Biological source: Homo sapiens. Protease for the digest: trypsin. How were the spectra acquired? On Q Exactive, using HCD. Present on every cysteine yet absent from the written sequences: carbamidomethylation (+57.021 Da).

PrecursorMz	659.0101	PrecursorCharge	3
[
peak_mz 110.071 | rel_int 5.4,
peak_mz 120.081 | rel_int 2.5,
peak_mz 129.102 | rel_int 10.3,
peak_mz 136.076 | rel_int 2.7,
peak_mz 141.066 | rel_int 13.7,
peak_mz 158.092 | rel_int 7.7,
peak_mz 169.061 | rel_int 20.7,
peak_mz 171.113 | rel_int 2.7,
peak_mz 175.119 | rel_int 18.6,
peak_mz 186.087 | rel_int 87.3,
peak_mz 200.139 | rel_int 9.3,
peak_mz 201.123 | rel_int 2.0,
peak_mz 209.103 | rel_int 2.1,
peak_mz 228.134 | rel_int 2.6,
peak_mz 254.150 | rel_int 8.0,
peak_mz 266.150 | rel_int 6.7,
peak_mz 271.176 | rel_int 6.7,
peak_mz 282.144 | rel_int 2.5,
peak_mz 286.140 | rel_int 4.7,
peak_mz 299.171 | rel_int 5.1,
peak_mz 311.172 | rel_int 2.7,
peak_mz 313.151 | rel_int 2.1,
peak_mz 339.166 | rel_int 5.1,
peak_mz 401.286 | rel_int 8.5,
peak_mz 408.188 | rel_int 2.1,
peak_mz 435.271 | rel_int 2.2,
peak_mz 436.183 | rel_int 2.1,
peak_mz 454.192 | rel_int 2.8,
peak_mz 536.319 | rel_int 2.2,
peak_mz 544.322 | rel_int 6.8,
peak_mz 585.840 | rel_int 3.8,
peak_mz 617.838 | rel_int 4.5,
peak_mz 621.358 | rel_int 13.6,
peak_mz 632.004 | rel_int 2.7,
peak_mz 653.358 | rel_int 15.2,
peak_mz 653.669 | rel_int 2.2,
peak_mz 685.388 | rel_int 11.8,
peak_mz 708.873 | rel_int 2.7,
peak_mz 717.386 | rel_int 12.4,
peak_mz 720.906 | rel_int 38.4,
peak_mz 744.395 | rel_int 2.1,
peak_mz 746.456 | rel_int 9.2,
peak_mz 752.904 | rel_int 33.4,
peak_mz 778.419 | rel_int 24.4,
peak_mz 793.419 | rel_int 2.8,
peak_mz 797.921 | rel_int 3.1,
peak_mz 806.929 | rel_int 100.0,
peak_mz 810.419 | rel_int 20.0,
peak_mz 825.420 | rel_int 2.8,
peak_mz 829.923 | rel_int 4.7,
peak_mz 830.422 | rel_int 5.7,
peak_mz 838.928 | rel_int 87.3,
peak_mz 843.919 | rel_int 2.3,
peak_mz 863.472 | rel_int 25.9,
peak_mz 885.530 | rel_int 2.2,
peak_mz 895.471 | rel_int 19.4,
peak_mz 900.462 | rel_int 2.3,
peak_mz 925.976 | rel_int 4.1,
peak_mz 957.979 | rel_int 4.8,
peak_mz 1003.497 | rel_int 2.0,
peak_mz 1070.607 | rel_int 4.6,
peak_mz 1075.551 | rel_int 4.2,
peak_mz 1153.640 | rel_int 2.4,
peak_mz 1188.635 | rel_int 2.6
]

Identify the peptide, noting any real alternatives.
ANIGDAQAM(+15.99)GQRPITFLR
Confidence: confident
Alternative assignments: n/a

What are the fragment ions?
imm. F = 120.081, a2 = 158.092, b2-NH3 = 169.061, int IG = 171.113, y1 = 175.119, b2 = 186.087, int NI-CO = 200.139, int NI = 228.134, a3 = 271.176, b3-NH3 = 282.144, int IGD = 286.140, b3 = 299.171, b4-NH3 = 339.166, y3 = 435.271, b5-NH3 = 454.192, y4 = 536.319, y9++ = 544.322, y10-CH4SO++ = 585.840, y10++ = 617.838, y11-CH4SO++ = 621.358, y11++ = 653.358, y12-CH4SO++ = 685.388, y12-NH3++ = 708.873, y12++ = 717.386, y13-CH4SO++ = 720.906, y13-NH3++ = 744.395, y6 = 746.456, y13++ = 752.904, y14-CH4SO++ = 778.419, y15-CH4SO++ = 806.929, y14++ = 810.419, y15-H2O++ = 829.923, y15-NH3++ = 830.422, y15++ = 838.928, y16-CH4SO++ = 863.472, y7-NH3 = 885.530, y16++ = 895.471, y9-NH3 = 1070.607

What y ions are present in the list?
y1, y3, y4, y6, y9, y10, y11, y12, y13, y14, y15 and y16.

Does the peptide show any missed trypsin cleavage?
The peptide contains none.

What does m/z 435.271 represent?
m/z 435.271 is due to y3, that is, the last 3 residues (FLR), charge 1+.

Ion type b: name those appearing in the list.
b2 and b3.